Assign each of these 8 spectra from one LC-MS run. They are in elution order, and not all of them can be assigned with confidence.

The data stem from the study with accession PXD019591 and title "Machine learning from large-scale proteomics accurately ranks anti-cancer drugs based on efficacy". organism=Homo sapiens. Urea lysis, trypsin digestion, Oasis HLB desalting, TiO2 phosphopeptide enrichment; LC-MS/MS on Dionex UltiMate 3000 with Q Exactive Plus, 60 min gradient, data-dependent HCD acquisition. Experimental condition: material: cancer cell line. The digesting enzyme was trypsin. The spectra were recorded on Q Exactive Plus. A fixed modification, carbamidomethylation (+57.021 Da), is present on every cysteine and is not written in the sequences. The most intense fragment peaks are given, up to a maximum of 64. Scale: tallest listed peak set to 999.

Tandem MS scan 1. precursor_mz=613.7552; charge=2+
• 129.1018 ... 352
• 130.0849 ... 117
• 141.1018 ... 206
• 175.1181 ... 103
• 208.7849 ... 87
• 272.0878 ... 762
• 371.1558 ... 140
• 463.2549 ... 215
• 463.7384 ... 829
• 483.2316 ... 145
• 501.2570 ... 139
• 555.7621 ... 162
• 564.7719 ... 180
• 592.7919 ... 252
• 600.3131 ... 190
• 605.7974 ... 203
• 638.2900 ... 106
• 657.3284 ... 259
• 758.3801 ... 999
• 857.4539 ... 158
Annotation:
758.3801,y7+
463.7384,y9-H3PO4++
272.0878,b3-H3PO4+
129.1018,y1-H2O+
657.3284,y6+
463.2549,y4+
600.3131,y5+
564.7719,precursor-H3PO4++
857.4539,y8+
371.1558,b4-H3PO4+
130.0849,y1-NH3+
Candidate peptides:
1. SDS(ph)VTGHTSQK [fairly high]
2. S(ph)DSVTGHTSQK [very low]
The doubt is over which residue is modified.
Modified residues: phosphorylation on S3 | Theoretical neutral mass: 1225.4976 Da | Bond coverage: 5 of 10

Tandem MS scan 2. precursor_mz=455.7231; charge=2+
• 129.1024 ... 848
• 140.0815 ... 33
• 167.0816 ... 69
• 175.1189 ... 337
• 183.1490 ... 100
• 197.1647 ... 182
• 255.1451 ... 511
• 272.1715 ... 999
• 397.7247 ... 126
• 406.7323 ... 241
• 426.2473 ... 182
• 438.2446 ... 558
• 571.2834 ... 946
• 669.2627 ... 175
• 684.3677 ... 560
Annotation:
272.1715,y2+
571.2834,y5-H3PO4+
684.3677,y6-H3PO4+
255.1451,y2-NH3+
175.1189,y1+
406.7323,precursor-H3PO4++
669.2627,y5+
Candidate peptides:
1. KITES(ph)PR [fairly high]
2. KIT(ph)ESPR [very low]
The doubt is over which residue is modified.
Modified residues: phosphorylation on S5 | Theoretical neutral mass: 909.4321 Da | Bond coverage: 3 of 6

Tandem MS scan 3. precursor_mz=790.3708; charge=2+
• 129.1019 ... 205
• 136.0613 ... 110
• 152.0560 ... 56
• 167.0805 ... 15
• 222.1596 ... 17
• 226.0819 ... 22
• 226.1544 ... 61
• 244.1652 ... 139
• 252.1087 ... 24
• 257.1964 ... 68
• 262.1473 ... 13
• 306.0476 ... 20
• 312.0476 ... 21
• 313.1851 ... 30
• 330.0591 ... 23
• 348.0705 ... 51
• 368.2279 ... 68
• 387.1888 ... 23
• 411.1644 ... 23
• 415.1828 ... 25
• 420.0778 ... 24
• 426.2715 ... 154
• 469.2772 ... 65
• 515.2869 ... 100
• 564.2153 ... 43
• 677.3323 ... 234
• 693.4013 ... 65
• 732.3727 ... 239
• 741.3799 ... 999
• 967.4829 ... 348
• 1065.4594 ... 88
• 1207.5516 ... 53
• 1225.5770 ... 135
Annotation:
741.3799,precursor-H3PO4++
967.4829,y9-H3PO4+
677.3323,y12-H3PO4++
129.1019,y1-H2O+
426.2715,y4-H3PO4+
244.1652,y2+
1225.5770,y11-H3PO4+
515.2869,b4+
1065.4594,y9+
368.2279,b3-H2O+
257.1964,b2+
226.1544,y2-H2O+
313.1851,y3-H3PO4+
387.1888,internal-KEE
411.1644,y3+
Candidate peptides:
1. KKEEPSQNDIS(ph)PK [high]
Modified residues: phosphorylation on S11 | Theoretical neutral mass: 1578.7291 Da | Bond coverage: 4 of 12

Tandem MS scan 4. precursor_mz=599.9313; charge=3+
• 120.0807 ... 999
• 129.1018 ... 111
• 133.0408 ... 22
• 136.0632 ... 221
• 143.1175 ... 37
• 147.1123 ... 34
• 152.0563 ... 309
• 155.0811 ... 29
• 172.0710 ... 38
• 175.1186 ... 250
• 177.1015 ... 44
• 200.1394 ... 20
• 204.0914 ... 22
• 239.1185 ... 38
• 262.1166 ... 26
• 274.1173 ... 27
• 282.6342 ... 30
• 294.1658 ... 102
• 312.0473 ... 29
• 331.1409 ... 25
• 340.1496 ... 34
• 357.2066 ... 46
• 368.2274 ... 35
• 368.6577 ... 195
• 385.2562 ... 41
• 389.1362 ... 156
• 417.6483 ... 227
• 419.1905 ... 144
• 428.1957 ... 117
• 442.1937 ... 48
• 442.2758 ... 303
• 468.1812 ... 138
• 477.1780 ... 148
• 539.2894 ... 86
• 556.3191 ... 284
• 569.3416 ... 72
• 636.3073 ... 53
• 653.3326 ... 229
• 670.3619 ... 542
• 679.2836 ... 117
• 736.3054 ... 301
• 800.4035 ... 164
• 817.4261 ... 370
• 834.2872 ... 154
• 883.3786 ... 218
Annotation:
120.0807,F immonium
670.3619,y6+
817.4261,y7+
442.2758,y4+
736.3054,b7-H3PO4+
556.3191,y5+
175.1186,y1+
653.3326,y6-NH3+
417.6483,b7++
883.3786,b8-H3PO4+
368.6577,b7-H3PO4++
800.4035,y7-NH3+
389.1362,b6++
834.2872,b7+
679.2836,b6-H3PO4+
294.1658,b2+
539.2894,y5-NH3+
442.1937,b8-H3PO4++
385.2562,y3+
172.0710,internal-NG
239.1185,b4-H3PO4++
368.2274,y3-NH3+
340.1496,b6-H3PO4++
282.6342,b5-H3PO4++
155.0811,internal-GP
262.1166,internal-FN
Candidate peptides:
1. RHNS(ph)SDGFFNNGPLR [medium]
2. RHNSS(ph)DGFFNNGPLR [very low]
The doubt is over which residue is modified.

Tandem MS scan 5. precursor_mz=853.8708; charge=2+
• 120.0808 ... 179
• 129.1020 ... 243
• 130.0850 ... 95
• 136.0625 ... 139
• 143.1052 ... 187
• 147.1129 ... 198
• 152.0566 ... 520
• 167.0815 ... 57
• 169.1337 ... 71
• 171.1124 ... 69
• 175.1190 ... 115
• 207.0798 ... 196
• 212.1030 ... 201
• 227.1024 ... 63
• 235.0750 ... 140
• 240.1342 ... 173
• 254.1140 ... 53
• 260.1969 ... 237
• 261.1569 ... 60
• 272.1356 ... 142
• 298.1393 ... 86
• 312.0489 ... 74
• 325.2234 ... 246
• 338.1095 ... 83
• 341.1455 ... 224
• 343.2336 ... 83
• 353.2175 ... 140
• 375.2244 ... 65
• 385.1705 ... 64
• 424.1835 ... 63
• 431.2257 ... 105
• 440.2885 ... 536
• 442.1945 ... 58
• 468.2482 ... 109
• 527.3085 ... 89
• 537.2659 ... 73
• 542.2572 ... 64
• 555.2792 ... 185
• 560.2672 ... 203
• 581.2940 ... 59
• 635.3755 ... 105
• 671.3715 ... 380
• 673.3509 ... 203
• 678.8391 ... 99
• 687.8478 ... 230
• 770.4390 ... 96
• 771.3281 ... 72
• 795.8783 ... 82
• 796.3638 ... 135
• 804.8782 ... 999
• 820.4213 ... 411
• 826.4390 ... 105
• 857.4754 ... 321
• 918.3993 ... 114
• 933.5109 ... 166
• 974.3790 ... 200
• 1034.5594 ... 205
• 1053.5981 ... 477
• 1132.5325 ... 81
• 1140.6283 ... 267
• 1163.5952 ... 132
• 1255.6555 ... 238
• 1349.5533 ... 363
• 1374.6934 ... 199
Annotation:
804.8782,precursor-H3PO4++
820.4213,y7-H3PO4+
129.1020,y1-H2O+
687.8478,y12-H3PO4++
341.1455,internal-PNE
1034.5594,y9-H3PO4+
560.2672,y5-H3PO4+
673.3509,y6-H3PO4+
1374.6934,y12-H3PO4+
147.1129,y1+
207.0798,a2+
555.2792,internal-PNETL
120.0808,F immonium
933.5109,y8-H3PO4+
235.0750,b2+
1163.5952,y10-H3PO4+
918.3993,y7+
431.2257,y4-H3PO4+
130.0850,y1-NH3+
1132.5325,y9+
771.3281,y6+
261.1569,y2+
442.1945,internal-PNET
Candidate peptides:
1. M(ox)SPNETLFLES(ph)TNK [medium]
2. M(ox)SPNETLFLEST(ph)NK [very low]
The doubt is over which residue is modified.

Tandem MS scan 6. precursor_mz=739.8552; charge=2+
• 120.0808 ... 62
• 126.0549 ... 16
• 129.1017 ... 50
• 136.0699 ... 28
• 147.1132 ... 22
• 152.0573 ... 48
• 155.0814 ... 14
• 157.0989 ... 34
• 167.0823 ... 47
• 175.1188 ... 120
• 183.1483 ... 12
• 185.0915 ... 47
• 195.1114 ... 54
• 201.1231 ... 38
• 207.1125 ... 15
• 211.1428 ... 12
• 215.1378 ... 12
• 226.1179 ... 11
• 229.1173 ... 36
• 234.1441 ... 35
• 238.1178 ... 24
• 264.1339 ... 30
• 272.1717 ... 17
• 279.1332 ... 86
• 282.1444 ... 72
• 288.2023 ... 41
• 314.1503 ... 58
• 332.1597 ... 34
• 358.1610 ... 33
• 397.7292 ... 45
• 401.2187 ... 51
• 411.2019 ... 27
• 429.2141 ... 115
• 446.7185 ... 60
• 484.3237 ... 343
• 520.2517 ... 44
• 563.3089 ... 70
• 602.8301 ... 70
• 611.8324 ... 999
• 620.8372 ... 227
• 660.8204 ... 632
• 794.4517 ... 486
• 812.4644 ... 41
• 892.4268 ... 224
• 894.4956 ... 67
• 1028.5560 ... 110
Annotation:
611.8324,y12-H3PO4++
660.8204,y12++
794.4517,y8-H3PO4+
484.3237,y4+
892.4268,y8+
175.1188,y1+
429.2141,internal-PPSF
1028.5560,y10-H3PO4+
282.1444,internal-SPP
563.3089,y11-H3PO4++
120.0808,F immonium
446.7185,y8++
314.1503,internal-PSF-H2O
195.1114,internal-PP
167.0823,internal-SP-H2O
185.0915,internal-SP
397.7292,y8-H3PO4++
520.2517,y9++
288.2023,y2+
157.0989,internal-SP-CO
332.1597,internal-PSF
264.1339,internal-SPP-H2O
238.1178,b3-H2O+
Candidate peptides:
1. ASPPSFPSGS(ph)PVLR [medium]
2. ASPPSFPS(ph)GSPVLR [very low]
The doubt is over which residue is modified.

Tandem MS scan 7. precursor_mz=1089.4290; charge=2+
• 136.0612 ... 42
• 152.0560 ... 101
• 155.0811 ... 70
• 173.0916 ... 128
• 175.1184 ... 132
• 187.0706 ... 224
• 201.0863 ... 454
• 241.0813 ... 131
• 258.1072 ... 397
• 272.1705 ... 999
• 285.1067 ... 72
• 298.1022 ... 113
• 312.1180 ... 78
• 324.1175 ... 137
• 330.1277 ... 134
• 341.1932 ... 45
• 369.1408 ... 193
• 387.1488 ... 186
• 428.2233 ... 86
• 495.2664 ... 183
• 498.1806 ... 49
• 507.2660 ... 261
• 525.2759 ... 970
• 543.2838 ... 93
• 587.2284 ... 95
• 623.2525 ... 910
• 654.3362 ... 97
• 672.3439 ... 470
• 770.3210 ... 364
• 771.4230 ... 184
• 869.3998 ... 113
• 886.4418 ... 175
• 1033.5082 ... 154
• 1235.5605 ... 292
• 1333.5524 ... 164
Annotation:
272.1705,y2+
525.2759,y5-H3PO4+
623.2525,y5+
672.3439,y6-H3PO4+
201.0863,b2+
258.1072,b3+
770.3210,y6+
1235.5605,y11-H3PO4+
187.0706,internal-EG
369.1408,b4-H2O+
387.1488,b4+
886.4418,y8-H3PO4+
1333.5524,y11+
1033.5082,y9-H3PO4+
330.1277,internal-EAE
175.1184,y1+
173.0916,a2+
587.2284,b6+
428.2233,y4-H3PO4+
312.1180,internal-EAE-H2O
341.1932,y3-H3PO4+
Candidate peptides:
1. AEGEAEEESDFDVFPSS(ph)PR [high]
Modified residues: phosphorylation on S17 | Theoretical neutral mass: 2176.8474 Da | Bond coverage: 9 of 18

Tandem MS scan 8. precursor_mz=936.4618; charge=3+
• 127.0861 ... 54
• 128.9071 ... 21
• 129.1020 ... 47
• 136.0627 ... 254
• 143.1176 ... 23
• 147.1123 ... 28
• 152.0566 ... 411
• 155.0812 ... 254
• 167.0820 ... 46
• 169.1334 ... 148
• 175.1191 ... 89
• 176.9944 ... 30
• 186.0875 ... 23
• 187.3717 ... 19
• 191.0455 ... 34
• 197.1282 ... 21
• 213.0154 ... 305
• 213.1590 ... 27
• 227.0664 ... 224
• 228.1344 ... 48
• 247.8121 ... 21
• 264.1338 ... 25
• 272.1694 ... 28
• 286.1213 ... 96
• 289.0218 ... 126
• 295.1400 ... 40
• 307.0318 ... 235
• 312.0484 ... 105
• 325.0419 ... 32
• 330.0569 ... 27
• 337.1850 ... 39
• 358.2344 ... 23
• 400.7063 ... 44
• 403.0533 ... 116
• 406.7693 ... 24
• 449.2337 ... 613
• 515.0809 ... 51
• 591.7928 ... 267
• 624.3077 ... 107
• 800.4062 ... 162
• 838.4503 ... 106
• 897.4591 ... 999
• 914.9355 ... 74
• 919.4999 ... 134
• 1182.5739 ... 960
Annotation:
897.4591,y8+
1182.5739,y11+
449.2337,y8++
591.7928,y11++
155.0812,internal-GP
800.4062,y7+
169.1334,internal-PV-CO
919.4999,b11-H3PO4+
624.3077,b8-H3PO4+
286.1213,internal-PGM
175.1191,y1+
127.0861,internal-GP-CO
228.1344,internal-VQ
400.7063,y7++
272.1694,y2+
186.0875,internal-QG
143.1176,a2+
197.1282,internal-PV
Candidate peptides:
1. AVQGGGAT(ph)PVVGAVQGPVPGMPPMTQAPR [fairly high]
Modified residues: phosphorylation on T8 | Theoretical neutral mass: 2806.3660 Da | Bond coverage: 5 of 28